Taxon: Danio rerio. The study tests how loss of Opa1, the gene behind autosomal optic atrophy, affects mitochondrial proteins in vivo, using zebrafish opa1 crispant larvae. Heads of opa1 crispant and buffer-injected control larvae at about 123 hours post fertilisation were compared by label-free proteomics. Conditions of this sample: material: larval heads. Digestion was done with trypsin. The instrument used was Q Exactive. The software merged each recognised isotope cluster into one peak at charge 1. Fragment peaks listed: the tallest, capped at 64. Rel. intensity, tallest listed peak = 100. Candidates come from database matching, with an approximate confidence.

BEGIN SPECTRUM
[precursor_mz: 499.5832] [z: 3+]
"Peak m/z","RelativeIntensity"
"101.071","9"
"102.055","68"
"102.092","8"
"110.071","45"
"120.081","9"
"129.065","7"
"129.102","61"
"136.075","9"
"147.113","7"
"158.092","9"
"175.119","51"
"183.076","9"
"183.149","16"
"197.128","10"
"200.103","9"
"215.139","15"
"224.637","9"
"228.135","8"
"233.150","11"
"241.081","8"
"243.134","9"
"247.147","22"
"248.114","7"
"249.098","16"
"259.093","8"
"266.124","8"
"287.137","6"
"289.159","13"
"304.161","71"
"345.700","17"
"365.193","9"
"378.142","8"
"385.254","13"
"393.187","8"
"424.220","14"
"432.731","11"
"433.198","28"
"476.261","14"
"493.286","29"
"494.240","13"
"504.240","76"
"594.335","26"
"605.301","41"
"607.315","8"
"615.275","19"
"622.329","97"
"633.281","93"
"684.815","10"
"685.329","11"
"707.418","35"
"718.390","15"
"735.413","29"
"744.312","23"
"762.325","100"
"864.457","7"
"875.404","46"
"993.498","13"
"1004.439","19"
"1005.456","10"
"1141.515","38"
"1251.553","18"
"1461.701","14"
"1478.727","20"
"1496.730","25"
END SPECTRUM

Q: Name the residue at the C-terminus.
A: R, arginine.

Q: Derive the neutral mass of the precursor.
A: Result 1495.728 Da; calc: (m/z − 1.00728) × 3.

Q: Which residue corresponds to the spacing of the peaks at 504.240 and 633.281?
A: Gap: 129.041 | Match: glutamate (E) | Residue mass: 129.043

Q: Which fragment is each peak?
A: 175.119 y1; 304.161 y2; 433.198 y3; 504.240 y4; 633.281 y5; 762.325 y6; 875.404 y7; 1004.439 y8; 1141.515 y9; 684.815 y11++; 493.286 b4; 247.147 b4++; 622.329 b5; 735.413 b6; 864.457 b7; 432.731 b7++; 993.498 b8; 158.092 y1-NH3; 287.137 y2-NH3; 615.275 y5-H2O; 744.312 y6-H2O; 1251.553 y10-H2O; 476.261 b4-NH3; 605.301 b5-NH3; 718.390 b6-NH3; 424.220 b7-NH3++; 594.335 a5; 707.418 a6; 1496.730 parent; 215.139 int EL-CO; 228.135 int VQ; 241.081 int EE-H2O; 243.134 int EL; 259.093 int EE; 266.124 int QH; 365.193 int VQH; 101.071 Imm-Q; 102.055 Imm-E; 110.071 Imm-H

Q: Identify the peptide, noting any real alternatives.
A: KVQHELEEAEER
Probability: 0.99

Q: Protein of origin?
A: Myosin heavy chain, fast skeletal muscle (myhz1.3, B8A569), residues 1900 to 1911; the same sequence is also encoded elsewhere (other genes: 5).

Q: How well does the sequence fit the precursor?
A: The m/z calculates to 499.5828, so the error is +0.7 ppm.

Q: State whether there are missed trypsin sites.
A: The number of missed sites is 1: after K1.